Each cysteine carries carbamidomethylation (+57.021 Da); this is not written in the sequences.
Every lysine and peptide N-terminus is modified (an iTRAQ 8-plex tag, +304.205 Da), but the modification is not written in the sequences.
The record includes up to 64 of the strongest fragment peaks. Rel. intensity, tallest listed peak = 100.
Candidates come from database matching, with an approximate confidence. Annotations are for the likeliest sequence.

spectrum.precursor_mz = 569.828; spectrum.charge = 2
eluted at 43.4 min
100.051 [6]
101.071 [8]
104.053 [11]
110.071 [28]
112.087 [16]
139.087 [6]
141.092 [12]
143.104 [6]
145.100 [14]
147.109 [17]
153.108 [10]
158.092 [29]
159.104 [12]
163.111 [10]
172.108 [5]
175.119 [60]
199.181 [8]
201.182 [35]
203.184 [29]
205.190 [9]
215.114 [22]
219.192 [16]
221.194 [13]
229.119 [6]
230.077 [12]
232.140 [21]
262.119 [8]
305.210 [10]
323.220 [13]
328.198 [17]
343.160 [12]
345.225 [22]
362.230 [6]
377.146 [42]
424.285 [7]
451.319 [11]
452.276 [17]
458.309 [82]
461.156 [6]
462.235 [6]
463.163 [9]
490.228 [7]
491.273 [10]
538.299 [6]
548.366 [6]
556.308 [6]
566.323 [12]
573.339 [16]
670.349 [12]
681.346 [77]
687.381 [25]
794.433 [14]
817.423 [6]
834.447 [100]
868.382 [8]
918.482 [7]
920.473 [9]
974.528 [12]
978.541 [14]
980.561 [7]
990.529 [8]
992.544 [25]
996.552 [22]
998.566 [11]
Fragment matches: 175.119 y1 +R, 232.140 y2 +G, 345.225 y3 +L, 458.309 y4 +I, 573.339 y5 +D, 687.381 y6 +N, 452.276 b1 +F, 566.323 b2 +N, 681.346 b3 +D, 794.433 b4 +I, 158.092 y1-NH3, 215.114 y2-NH3, 328.198 y3-NH3, 556.308 y5-NH3, 670.349 y6-NH3, 424.285 a1, 343.160 int NDI, 112.087 imm(R-NH3)
ID: FNDILGR
Est. probability: 99%
Also possible: none
Modified residues: only the fixed ones; Chemical formula: C44[13C]7H83N14[15N]O14; Calculated monoisotopic mass: 1137.6449 Da; Intensity explained: 42%; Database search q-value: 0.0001; Source protein: Casein kinase II subunit alpha (CSNK2A1, A0A8C2NMK7); Precursor neutral mass: 1137.641 Da

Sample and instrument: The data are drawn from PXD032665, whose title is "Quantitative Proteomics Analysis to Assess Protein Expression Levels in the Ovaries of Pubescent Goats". Organism(s): Capra hircus. Sample details: strain: Anhui white goat; material: ovary; itraq mix: prepubertal and pubertal ovaries. Enzyme: trypsin. The experiment used Q Exactive HF as its mass spectrometer.